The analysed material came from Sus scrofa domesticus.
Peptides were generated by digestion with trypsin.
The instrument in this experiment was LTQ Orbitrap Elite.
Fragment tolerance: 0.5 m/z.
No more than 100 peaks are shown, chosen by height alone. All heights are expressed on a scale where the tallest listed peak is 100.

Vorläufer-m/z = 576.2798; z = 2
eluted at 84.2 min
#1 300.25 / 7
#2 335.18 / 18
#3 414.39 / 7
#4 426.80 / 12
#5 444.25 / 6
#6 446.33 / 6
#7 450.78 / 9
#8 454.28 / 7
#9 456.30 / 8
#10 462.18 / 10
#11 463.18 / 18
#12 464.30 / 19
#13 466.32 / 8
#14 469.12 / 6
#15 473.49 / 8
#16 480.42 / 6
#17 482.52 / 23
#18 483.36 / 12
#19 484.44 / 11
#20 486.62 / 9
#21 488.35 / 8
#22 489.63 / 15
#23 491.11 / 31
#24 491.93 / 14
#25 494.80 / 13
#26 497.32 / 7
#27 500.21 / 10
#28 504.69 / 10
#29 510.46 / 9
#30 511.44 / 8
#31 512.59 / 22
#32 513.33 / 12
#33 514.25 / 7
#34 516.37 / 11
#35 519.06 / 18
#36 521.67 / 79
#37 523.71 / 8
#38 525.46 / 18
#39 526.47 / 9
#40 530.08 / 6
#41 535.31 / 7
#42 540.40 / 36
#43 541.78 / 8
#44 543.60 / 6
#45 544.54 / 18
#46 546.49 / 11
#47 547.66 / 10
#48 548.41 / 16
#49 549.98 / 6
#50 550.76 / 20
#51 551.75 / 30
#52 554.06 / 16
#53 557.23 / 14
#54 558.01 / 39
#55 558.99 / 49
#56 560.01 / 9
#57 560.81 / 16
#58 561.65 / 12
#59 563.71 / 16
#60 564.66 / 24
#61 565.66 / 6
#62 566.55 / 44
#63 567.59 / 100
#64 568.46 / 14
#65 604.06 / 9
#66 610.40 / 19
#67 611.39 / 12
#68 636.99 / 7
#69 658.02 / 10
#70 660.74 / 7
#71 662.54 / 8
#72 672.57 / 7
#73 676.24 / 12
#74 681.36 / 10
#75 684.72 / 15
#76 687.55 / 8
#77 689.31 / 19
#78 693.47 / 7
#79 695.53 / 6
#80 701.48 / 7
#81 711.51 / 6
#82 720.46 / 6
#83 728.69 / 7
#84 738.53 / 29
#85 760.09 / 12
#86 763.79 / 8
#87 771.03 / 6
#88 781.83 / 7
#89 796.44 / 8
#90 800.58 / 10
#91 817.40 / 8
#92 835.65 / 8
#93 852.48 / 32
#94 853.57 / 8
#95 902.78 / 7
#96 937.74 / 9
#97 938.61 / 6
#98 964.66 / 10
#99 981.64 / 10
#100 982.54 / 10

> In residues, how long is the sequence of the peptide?
Residue count: 11.

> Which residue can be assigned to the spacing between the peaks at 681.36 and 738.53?
The distance between the peaks is 57.17, which fits the residue mass of glycine (G), 57.02.

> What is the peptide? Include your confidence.
GIENGAFQGMK (99%)

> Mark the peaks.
[(300.25, "b3"), (335.18, "y3"), (414.39, "b4"), (446.33, "y4-NH3"), (454.28, "b5-NH3"), (463.18, "y4"), (491.11, "y9++"), (567.59, "prec-H2O++"), (610.40, "y5"), (681.36, "y6"), (689.31, "b7"), (738.53, "y7"), (817.40, "b8"), (852.48, "y8"), (853.57, "y8 isotope"), (981.64, "y9")]

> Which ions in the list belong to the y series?
y3, y4, y5, y6, y7, y8 and y9.

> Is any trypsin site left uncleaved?
Missed cleavages: none.

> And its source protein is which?
Decorin (DCN, Q9XSD9), residues 191 to 201; it is shared, with other genes numbering 7.